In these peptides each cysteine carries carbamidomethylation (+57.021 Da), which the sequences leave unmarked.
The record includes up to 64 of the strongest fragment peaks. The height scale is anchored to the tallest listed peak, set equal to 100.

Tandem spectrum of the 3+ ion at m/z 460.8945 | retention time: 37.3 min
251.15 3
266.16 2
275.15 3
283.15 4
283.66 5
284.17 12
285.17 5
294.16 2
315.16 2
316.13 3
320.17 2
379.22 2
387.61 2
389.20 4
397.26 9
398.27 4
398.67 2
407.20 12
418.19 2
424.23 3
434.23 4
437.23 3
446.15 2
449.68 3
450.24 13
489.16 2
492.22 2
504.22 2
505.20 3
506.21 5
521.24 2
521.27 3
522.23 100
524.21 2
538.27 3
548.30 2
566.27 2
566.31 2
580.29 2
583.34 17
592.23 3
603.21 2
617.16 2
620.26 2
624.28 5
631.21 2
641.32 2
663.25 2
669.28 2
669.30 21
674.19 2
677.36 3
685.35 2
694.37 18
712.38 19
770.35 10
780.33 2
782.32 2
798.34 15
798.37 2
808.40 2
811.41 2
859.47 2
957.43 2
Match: RYSDFEWLHK (99%)
PTMs: none | Formula: C65H89N17O17 | Intensity explained: 70% | Backbone bonds with an ion: 7 of 9 | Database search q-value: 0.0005 | Precursor neutral mass: 1379.662 Da | Residues whose order the peaks leave open: R1-Y2, H9-K10
Assignments: 251.15 internal LH | 266.16 y(2)-H2O | 283.66 y(4)-NH3^2 | 284.17 y(2) | 316.13 internal EW | 320.17 b(2) | 389.20 b(3)-H2O | 397.26 y(3) | 407.20 b(3) | 437.23 internal WLH | 504.22 b(4)-H2O | 505.20 b(4)-NH3 | 522.23 b(4) | 566.27 internal EWLH | 566.31 y(4)-NH3 | 583.34 y(4) | 669.30 b(5) | 694.37 y(5)-H2O | 712.38 y(5) | 770.35 a(6) | 780.33 b(6)-H2O | 798.34 b(6)

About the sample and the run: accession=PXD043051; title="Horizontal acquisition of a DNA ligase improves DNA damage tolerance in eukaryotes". The material is from Adineta vaga. Sample details: material: whole animal soluble protein extract. The proteins had been digested by trypsin. Acquisition was done on timsTOF Pro.